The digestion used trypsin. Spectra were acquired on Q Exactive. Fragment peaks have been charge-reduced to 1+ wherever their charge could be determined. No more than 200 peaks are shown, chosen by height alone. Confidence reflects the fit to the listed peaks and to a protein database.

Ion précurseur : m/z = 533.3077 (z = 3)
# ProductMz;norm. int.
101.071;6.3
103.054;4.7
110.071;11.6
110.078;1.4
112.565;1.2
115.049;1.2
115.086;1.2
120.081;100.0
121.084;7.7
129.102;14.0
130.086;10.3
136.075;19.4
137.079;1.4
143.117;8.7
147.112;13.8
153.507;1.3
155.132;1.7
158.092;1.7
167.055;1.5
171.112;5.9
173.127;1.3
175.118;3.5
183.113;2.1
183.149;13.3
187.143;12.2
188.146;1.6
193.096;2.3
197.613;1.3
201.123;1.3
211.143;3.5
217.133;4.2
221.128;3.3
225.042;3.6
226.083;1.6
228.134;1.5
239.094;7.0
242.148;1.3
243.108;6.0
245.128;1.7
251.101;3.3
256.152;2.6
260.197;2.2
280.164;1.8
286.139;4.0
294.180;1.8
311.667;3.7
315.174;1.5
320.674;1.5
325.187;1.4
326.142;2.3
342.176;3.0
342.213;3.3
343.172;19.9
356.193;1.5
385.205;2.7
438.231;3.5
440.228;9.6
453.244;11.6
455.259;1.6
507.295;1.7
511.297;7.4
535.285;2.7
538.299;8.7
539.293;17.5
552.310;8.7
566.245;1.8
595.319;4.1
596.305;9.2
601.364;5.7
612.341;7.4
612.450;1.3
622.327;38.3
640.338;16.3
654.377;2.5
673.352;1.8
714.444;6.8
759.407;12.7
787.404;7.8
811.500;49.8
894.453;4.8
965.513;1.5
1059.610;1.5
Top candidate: RGEPVTFPLNQVIK
Probability: 99%
Close rivals: n/a
PTMs: none | Precursor error: +1.6 ppm | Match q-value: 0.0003 | Observed mass: 1596.901 Da
Assignments: 101.071 [imm(Q)] | 120.081 [imm(F)] | 121.084 [imm(F) M+1] | 129.102 [y1-18] | 130.086 [y1-17] | 147.112 [y1] | 173.127 [int VT-28] | 183.113 [int VT-18] | 183.149 [int PL-28] | 201.123 [int VT] | 211.143 [int PL] | 217.133 [int FP-28] | 228.134 [int LN] | 243.108 [int NQ] | 245.128 [int FP] | 260.197 [y2] | 311.667 [b6-18^2] | 315.174 [a3] | 320.674 [b6^2] | 325.187 [int PLN] | 326.142 [b3-17] | 342.176 [int NQV] | 343.172 [b3] | 356.193 [int LNQ] | 385.205 [b7-18^2] | 440.228 [b4] | 453.244 [int PLNQ] | 455.259 [int LNQV] | 511.297 [a5] | 539.293 [b5] | 552.310 [int PLNQV] | 601.364 [y5] | 612.341 [a6] | 622.327 [b6-18] | 640.338 [b6] | 714.444 [y6] | 759.407 [a7] | 787.404 [b7] | 811.500 [y7] | 1059.610 [y9]